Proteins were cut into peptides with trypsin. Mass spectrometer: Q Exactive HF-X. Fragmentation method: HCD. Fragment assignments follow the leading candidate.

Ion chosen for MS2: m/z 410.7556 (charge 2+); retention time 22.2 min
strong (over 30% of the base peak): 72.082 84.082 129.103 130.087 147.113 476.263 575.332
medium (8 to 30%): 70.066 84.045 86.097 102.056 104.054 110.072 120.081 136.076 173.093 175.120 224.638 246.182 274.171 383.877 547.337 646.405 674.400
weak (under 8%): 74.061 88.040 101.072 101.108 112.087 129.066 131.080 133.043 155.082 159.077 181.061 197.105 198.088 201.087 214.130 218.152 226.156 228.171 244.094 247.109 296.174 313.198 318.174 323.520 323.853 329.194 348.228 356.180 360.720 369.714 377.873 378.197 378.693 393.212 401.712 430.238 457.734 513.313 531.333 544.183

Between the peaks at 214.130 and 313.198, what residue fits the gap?
The spacing of 99.068 matches valine (V), whose residue mass is 99.068.

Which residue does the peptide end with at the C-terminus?
K = lysine.

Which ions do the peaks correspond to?
y1 +K at 147.113, y2 +V at 246.182, b2 +GR at 214.130, b3 +V at 313.198, b4 +Y at 476.263, b5 +V at 575.332, b6 +V at 674.400, y1-H2O at 129.103, y1-NH3 at 130.087, y2-H2O at 228.171, b2-NH3 at 197.105, b3-NH3 at 296.174, b6-NH3++ at 329.194, a5 at 547.337, a6 at 646.405, imm(V) at 72.082, imm(K-NH3) at 84.082, imm(K) at 101.108, imm(R-NH3) at 112.087, imm(Y) at 136.076

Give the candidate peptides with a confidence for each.
  GRVYVVK (confidence 0.98)